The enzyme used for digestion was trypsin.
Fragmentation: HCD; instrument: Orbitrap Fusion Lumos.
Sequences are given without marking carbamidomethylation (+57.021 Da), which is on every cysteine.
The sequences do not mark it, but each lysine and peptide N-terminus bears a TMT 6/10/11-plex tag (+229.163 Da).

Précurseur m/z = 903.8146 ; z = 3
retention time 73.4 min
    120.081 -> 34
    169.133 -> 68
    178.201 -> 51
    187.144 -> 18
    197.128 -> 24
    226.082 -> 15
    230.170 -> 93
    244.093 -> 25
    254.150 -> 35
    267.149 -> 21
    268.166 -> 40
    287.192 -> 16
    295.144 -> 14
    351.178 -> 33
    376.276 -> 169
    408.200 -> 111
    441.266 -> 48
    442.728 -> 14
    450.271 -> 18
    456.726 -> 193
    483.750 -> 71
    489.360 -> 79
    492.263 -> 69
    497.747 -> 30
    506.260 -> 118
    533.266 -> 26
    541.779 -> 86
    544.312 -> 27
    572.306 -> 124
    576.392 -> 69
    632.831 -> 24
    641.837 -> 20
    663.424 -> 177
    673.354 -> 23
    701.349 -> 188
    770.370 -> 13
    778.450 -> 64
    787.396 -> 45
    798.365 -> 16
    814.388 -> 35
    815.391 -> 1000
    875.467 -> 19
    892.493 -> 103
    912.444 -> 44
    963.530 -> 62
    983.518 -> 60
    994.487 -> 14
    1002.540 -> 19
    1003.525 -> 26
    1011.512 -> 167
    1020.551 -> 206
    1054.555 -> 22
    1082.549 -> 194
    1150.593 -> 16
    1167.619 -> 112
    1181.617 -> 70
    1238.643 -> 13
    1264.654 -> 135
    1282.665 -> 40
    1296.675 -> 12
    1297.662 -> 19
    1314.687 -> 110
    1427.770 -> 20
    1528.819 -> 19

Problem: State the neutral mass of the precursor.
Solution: 2708.422 Da, from (m/z − 1.00728) × 3.

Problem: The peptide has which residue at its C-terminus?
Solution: Lysine, K.

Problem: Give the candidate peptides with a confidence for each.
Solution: GPGMENPVAVTIFFGANDSSLK (0.99)

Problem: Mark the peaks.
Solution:
815.39  b6
1020.55  y8
1082.55  b9
701.35  b5
663.42  y4
376.28  y1
1011.51  b8
1264.65  b11-H2O
572.31  b4
1167.62  y9
1314.69  y10
892.49  y6
230.17  whole tag
489.36  y2
1181.62  b10
576.39  y3
169.13  internal PV-CO
778.45  y5
963.53  y7
983.52  a8
441.27  b3
787.40  a6
912.44  b7
268.17  internal PVA
1282.67  b11
120.08  imm(F)
544.31  a4
1003.53  y8-NH3
244.09  internal EN
197.13  internal PV
673.35  a5
1054.56  a9
267.15  internal FF-CO
1427.77  y11
1528.82  y12
1297.66  y10-NH3
875.47  y6-NH3
1002.54  y8-H2O
798.37  b6-NH3
1150.59  y9-NH3
287.19  b1
226.08  internal EN-H2O
295.14  internal FF
994.49  b8-NH3
1296.68  y10-H2O